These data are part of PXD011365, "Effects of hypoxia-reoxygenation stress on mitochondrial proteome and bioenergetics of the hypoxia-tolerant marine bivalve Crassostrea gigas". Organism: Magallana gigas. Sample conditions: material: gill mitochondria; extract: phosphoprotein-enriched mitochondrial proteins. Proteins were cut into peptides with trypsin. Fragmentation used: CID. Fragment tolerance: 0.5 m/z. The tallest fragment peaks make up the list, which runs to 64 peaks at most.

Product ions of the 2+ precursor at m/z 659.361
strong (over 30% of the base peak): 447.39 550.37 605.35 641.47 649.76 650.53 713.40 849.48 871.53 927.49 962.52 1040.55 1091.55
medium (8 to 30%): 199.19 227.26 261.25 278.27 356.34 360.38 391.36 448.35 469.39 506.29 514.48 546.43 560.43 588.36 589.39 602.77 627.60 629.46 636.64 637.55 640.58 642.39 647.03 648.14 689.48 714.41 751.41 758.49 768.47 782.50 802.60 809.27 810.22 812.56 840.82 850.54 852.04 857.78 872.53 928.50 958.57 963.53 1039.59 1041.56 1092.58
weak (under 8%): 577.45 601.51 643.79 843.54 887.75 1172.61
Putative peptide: ILELC[Carbamidomethyl]EISVNK
Match confidence: probable, 90%
Chemical formula: C57H100N14O19S
Explained intensity: 53%
Backbone bonds with an ion: 8 of 10
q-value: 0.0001
Residues whose order the peaks leave open: N10-K11
Peak identities:
1091.55 y9
447.39 y4
849.48 y7
871.53 b7
962.52 y8
650.53 parent-H2O++
1092.58 y9 13C
758.49 b6
689.48 y6
356.34 b3
850.54 y7 13C
546.43 y9++
560.43 y5
227.26 b2
872.53 b7 13C
963.53 y8 13C
261.25 y2
469.39 b4
1039.59 b9-H2O
199.19 a2
629.46 b5
360.38 y3
958.57 b8
448.35 y4 13C
601.51 a5
843.54 a7